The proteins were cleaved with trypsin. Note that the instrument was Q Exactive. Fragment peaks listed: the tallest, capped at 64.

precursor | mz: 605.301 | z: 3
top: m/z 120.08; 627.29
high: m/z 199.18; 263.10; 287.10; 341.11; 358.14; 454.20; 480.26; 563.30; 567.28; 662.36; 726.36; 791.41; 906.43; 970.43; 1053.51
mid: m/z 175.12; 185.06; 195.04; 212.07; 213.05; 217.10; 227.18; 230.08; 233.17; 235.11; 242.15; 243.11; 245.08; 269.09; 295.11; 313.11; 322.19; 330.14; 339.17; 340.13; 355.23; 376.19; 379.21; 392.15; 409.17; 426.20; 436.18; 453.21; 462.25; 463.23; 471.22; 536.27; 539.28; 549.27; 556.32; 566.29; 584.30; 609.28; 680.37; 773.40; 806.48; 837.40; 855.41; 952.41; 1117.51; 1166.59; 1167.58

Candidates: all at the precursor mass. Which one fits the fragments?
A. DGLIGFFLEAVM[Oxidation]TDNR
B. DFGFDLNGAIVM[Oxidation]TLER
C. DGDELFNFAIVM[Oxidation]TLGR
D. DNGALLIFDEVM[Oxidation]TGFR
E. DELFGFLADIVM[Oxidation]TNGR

D. Matched b and y ions by option: 1 for A, 2 for B, 1 for C, 14 for D and 2 for E.

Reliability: 99%
Peak annotations:
  120.08 imm(F)
  175.12 y1
  199.18 LL-CO internal
  212.07 b2-H2O
  213.05 b2-NH3
  227.18 LL internal
  230.08 b2
  235.11 FD-CO internal
  242.15 GAL internal
  243.11 NGA internal
  245.08 DE internal
  263.10 FD internal
  269.09 b3-H2O
  287.10 b3
  322.19 y2
  330.14 a4
  340.13 b4-H2O
  341.11 b4-NH3
  355.23 GALL internal
  358.14 b4
  376.19 IFD internal
  379.21 y3
  392.15 FDE internal
  453.21 b5-H2O
  454.20 b5-NH3
  462.25 y4-H2O
  463.23 y4-NH3
  471.22 b5
  480.26 y4
  563.30 y5-CH4SO
  566.29 b6-H2O
  567.28 b6-NH3
  584.30 b6
  609.28 y5-H2O
  627.29 y5
  662.36 y6-CH4SO
  680.37 b7-NH3
  726.36 y6
  791.41 y7-CH4SO
  837.40 y7-H2O
  855.41 y7
  906.43 y8-CH4SO
  970.43 y8
  1053.51 y9-CH4SO
  1117.51 y9
  1166.59 y10-CH4SO